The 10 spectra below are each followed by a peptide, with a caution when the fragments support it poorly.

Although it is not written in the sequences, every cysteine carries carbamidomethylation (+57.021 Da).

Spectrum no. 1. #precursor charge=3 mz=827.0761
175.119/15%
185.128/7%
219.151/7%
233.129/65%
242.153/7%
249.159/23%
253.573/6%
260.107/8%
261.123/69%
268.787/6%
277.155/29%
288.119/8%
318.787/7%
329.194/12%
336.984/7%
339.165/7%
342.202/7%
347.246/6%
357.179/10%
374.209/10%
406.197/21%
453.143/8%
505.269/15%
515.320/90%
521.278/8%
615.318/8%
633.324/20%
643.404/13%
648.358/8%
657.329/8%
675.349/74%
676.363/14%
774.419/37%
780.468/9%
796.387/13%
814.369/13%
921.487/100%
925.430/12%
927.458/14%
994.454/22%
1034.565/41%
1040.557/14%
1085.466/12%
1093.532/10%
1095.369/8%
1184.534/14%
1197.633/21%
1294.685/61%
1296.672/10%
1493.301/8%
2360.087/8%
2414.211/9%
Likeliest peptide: YLEVQYECVPYIFVCPGTLK with an M+1 precursor (secure)
Fragment matches: internal PY-28 at 233.129, a2 at 249.159, internal CV at 260.107, internal PY at 261.123, b2 at 277.155, internal EVQ-18 at 339.165, internal LEV at 342.202, internal EVQ at 357.179, internal PYI at 374.209, b3 at 406.197, internal YEC at 453.143, b4 at 505.269, y5 at 515.320, internal PYIF at 521.278, b5-18 at 615.318, b5 at 633.324, y6 at 675.349, y6 13C at 676.363, y7 at 774.419, b6 at 796.387, y8 at 921.487, b7 at 925.430, y9 at 1034.565, b8 at 1085.466, b9 at 1184.534, y10 at 1197.633, y11 at 1294.685

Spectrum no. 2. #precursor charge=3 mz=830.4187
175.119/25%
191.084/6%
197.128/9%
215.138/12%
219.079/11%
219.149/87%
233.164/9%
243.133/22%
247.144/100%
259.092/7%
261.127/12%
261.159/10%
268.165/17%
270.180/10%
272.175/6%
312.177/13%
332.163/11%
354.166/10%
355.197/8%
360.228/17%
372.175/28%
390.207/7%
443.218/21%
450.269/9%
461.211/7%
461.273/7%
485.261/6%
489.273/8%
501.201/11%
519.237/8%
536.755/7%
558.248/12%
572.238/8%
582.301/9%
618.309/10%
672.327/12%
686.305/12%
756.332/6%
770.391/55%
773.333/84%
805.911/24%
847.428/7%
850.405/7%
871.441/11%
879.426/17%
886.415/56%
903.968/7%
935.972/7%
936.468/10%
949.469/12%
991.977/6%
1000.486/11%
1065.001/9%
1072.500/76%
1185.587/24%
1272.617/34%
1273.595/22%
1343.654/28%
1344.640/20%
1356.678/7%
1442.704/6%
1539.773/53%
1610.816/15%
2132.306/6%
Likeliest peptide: VFLEELM(ox)APVASIWLSQDMHR with an M+1 precursor (secure)
Fragment matches: y1 at 175.119, internal M(ox)A-28 at 191.084, internal PV at 197.128, internal LE-28 at 215.138, internal M(ox)A at 219.079, a2 at 219.149, internal FL-28 at 233.164, internal LE at 243.133, b2 at 247.144, internal EE at 259.092, internal LM(ox) at 261.127, internal FL at 261.159, internal APV at 268.165, y2 at 312.177, internal LM(ox)A at 332.163, internal LEE-18 at 354.166, internal PVAS at 355.197, b3 at 360.228, internal LEE at 372.175, internal FLE at 390.207, y3 at 443.218, internal ELM(ox)A at 461.211, a4 at 461.273, internal LEEL at 485.261, b4 at 489.273, internal FLEE at 519.237, y8^2+ at 536.755, y4 at 558.248, b5 at 618.309, y11^2+ at 672.327, y5 at 686.305, y13^2+ at 770.391, y6 at 773.333, y14^2+ at 805.911, y15-64^2+ at 847.428, y15^2+ at 879.426, y7 at 886.415, y16-64^2+ at 903.968, y16^2+ at 935.972, y16^2+ 13C at 936.468, b8 at 949.469, y17-17^2+ at 991.977, y17^2+ at 1000.486, y18^2+ at 1065.001, y8 at 1072.500, y9 at 1185.587, y10 at 1272.617, y11 at 1343.654, y11 13C at 1344.640, y12 at 1442.704, y13 at 1539.773, y14 at 1610.816

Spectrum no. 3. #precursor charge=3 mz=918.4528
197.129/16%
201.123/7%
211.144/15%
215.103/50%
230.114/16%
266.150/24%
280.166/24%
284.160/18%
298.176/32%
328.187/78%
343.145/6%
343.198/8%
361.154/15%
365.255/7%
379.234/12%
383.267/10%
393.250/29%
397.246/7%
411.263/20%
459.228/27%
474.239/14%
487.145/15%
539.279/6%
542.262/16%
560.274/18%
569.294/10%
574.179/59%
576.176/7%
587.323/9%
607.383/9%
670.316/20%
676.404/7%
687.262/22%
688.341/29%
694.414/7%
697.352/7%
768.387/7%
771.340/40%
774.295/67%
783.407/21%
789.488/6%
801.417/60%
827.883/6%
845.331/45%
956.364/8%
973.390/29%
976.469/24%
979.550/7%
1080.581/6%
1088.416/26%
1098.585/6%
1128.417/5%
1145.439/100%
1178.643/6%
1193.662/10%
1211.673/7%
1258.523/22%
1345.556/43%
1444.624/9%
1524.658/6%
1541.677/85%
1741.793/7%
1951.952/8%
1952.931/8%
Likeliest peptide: unidentified

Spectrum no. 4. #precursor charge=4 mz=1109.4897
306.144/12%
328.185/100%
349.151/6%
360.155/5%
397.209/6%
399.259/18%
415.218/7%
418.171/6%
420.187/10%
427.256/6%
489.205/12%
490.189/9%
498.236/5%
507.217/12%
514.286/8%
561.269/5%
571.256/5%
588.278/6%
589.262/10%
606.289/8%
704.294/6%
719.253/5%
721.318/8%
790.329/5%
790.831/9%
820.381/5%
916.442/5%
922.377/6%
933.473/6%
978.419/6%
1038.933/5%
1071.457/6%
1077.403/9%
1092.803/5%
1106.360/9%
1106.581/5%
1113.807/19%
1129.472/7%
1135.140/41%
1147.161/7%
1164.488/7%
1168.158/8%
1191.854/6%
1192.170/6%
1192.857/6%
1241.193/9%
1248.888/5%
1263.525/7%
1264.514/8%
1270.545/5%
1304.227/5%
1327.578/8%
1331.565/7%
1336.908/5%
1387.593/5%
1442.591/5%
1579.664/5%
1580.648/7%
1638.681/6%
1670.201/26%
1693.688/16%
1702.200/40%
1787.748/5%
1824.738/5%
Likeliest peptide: none found

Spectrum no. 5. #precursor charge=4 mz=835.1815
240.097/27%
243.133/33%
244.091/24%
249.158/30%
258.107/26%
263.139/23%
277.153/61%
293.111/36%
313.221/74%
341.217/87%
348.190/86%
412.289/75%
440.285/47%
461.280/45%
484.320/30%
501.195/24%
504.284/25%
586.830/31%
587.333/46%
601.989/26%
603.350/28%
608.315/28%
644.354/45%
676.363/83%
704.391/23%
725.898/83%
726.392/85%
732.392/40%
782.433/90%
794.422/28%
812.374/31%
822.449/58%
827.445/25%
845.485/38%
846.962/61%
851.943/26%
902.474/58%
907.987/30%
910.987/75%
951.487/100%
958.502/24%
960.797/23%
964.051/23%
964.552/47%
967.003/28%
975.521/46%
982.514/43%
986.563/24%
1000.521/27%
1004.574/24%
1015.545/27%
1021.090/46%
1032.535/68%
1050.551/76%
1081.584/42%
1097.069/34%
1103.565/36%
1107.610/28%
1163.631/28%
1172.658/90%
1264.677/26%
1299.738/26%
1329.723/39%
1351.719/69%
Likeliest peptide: GLGLVYELGNEQDQQELVSTLVETLM(ox)TGKR with an M+1 precursor (secure)
Fragment matches: internal EQ-18 at 240.097, internal EL at 243.133, internal NE at 244.091, internal EQ at 258.107, internal VY at 263.139, internal YE at 293.111, a4 at 313.221, b4 at 341.217, a5 at 412.289, b5 at 440.285, y4 at 461.280, internal EQDQ at 501.195, b6 at 603.350, y5 at 608.315, y12-64^2+ at 644.354, y12^2+ at 676.363, a7 at 704.391, y13^2+ at 725.898, y13^2+ 13C at 726.392, b7 at 732.392, y14^2+ at 782.433, y7 at 822.449, b8 at 845.485, y15^2+ at 846.962, y16^2+ at 910.987, y8 at 951.487, y9-64 at 986.563, y18-64^2+ at 1000.521, y18^2+ at 1032.535, y9 at 1050.551, y10 at 1163.631, y11 at 1264.677, y12 at 1351.719

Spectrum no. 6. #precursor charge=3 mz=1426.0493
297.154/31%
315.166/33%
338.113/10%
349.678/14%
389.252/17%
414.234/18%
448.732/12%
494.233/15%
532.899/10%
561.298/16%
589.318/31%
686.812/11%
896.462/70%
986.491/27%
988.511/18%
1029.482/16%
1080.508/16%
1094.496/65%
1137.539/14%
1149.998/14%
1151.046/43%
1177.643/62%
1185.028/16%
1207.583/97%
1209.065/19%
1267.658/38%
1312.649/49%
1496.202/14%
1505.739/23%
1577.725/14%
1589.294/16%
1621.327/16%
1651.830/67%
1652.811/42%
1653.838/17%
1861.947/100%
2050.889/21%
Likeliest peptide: no peptide assigned

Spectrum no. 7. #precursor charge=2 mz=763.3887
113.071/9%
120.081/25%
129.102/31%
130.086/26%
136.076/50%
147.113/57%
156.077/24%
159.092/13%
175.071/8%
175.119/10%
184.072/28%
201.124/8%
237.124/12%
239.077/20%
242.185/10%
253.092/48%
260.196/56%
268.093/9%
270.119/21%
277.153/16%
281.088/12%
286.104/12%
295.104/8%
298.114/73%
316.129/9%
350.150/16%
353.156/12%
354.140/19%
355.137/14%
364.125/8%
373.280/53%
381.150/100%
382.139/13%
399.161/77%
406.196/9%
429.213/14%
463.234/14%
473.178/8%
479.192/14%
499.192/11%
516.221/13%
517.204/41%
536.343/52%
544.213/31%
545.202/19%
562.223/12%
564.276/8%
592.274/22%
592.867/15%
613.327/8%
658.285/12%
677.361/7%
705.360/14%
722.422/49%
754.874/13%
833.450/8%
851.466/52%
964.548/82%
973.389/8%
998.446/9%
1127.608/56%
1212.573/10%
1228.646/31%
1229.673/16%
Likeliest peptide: none found

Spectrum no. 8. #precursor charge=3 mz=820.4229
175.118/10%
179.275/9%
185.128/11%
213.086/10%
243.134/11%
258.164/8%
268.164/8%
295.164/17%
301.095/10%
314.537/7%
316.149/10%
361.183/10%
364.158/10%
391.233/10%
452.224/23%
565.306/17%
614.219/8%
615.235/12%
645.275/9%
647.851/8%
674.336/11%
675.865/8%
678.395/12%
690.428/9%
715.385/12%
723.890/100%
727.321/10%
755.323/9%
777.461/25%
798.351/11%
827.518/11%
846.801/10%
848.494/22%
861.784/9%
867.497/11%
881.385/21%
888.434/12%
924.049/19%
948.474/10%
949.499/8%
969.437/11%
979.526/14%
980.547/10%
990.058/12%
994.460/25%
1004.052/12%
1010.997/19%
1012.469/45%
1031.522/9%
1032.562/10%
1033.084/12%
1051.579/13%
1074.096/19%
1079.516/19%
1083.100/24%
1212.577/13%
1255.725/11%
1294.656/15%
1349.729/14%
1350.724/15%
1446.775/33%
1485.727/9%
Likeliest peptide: HVDM(ox)DLATLPPTTAMAVLLYNR with an M+1 precursor (secure)
Fragment matches: y1 at 175.118, internal LA at 185.128, b6^2+ at 364.158, y3 at 452.224, y4 at 565.306, b5 at 614.219, y5 at 678.395, y13-17^2+ at 715.385, y13^2+ at 723.890, b6 at 727.321, y6 at 777.461, b7 at 798.351, y7 at 848.494, b8-18 at 881.385, b9-64 at 948.474, y8 at 979.526, y18^2+ at 980.547, b9-18 at 994.460, b9 at 1012.469, y12 at 1349.729, y12 13C at 1350.724, y13 at 1446.775

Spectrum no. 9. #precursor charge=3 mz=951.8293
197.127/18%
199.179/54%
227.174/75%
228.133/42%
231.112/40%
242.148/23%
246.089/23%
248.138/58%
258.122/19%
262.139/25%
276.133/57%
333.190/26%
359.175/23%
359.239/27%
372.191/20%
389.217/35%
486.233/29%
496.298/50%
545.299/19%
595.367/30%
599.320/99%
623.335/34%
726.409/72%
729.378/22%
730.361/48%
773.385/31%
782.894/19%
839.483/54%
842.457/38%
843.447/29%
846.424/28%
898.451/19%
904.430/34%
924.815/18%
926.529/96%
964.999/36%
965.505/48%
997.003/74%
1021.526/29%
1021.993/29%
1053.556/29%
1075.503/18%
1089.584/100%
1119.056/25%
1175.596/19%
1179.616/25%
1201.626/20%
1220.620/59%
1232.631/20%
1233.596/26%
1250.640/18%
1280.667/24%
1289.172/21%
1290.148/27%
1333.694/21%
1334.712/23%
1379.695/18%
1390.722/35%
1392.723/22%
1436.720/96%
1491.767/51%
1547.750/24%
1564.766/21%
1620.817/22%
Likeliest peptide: QFINLMLPM(ox)KETGLMYSIMVHALR with an M+1 precursor (secure)
Fragment matches: internal IN at 228.133, internal MV at 231.112, a2 at 248.138, b2-18 at 258.122, b2 at 276.133, internal NLM at 359.175, y3 at 359.239, b3-17 at 372.191, b3 at 389.217, b4-17 at 486.233, y4 at 496.298, y9^2+ at 545.299, y5 at 595.367, b5-17 at 599.320, y6 at 726.409, b6-18 at 729.378, b6-17 at 730.361, y7 at 839.483, b7-18 at 842.457, b7-17 at 843.447, y8 at 926.529, y17-64^2+ at 964.999, y17-64^2+ 13C at 965.505, y17^2+ at 997.003, y18^2+ at 1053.556, y9 at 1089.584, y19^2+ at 1119.056, y20^2+ at 1175.596, y10 at 1220.620, b10 at 1232.631, y22-17^2+ at 1280.667, y22^2+ at 1289.172, y11 at 1333.694, y11 13C at 1334.712, y12 at 1390.722, y13 at 1491.767, y14 at 1620.817

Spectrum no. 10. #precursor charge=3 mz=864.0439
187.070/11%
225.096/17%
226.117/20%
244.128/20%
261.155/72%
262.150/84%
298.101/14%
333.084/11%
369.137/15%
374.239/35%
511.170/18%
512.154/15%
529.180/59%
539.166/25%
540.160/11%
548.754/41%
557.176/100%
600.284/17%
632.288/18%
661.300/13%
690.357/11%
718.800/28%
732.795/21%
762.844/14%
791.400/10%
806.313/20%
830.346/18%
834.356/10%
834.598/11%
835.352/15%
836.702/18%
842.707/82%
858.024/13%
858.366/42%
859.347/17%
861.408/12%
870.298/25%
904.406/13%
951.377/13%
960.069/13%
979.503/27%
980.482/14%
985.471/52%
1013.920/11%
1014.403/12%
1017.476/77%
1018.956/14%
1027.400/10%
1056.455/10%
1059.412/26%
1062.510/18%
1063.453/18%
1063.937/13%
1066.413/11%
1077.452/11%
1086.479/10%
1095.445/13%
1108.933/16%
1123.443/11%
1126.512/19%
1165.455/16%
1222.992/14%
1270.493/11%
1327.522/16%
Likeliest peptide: CGDSHPESPVGFGHM(ox)STTGCVLNK (secure)
Fragment matches: internal SH at 225.096, y2-17 at 244.128, y2 at 261.155, b3 at 333.084, y3 at 374.239, a5 at 529.180, b5-18 at 539.166, b5-18 13C at 540.160, b5 at 557.176, y11-64^2+ at 600.284, y11^2+ at 632.288, y6 at 690.357, b14^2+ at 732.795, y14^2+ at 762.844, y7 at 791.400, b15^2+ at 806.313, parent-64^3+ at 842.707, parent-18^3+ at 858.024, parent-17^3+ at 858.366, b8 at 870.298, y17^2+ at 904.406, y9 at 979.503, y19-64^2+ at 985.471, y19^2+ at 1017.476, b20^2+ at 1059.412, y10-64 at 1062.510, b10 at 1066.413, a11 at 1095.445, b21^2+ at 1108.933, b11 at 1123.443, y10 at 1126.512, b22^2+ at 1165.455, b12 at 1270.493, b13 at 1327.522

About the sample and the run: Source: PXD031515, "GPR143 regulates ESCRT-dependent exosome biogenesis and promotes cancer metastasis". The biological source of the sample is Homo sapiens. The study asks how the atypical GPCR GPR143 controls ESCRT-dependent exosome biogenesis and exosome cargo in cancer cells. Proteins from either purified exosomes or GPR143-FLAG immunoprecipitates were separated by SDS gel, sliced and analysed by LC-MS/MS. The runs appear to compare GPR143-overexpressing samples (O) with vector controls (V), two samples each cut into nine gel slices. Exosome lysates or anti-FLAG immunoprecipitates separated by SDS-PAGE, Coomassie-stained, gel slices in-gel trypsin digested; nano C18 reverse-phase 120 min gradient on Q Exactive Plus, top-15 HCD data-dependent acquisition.